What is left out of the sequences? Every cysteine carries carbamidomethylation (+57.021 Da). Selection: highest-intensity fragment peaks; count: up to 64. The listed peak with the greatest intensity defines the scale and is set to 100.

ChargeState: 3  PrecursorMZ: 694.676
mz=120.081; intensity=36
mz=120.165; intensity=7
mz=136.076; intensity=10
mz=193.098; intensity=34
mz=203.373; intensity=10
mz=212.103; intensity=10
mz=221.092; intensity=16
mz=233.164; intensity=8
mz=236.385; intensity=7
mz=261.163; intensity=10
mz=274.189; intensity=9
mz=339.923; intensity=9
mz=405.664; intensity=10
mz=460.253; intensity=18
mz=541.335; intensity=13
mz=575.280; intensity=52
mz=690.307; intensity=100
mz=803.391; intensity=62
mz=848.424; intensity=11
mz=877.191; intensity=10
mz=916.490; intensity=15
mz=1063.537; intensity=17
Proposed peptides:
1) GYELAQTNAAFLLDN[Deamidated]GEVR (0.90)
Explained intensity: 78% | Bonds covered: 7 of 18 | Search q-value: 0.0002 | Species: Trichoplusia ni
Fragment assignments: 274.189 y2+ +VR, 460.253 y4+ +GE, 575.280 y5+ +N[Deamidated], 690.307 y6+ +D, 803.391 y7+ +L, 1063.537 y9+ +FL, 221.092 b2+ +GY, 193.098 a2+, 233.164 int(FL-CO), 261.163 int(FL), 120.081 imm. F, 136.076 imm. Y

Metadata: Species in the dataset: Spodoptera frugiperda and Trichoplusia ni. Conditions of this sample: strain: High Five; material: cells; extract: tryptic peptides, high pH reversed-phase prefractionated; method: MaxQuant Andromeda peak list, HCD FTMS. Enzyme: trypsin. These are deconvoluted peaks, so an ion of higher charge, the precursor included, can appear at its 1+ m/z.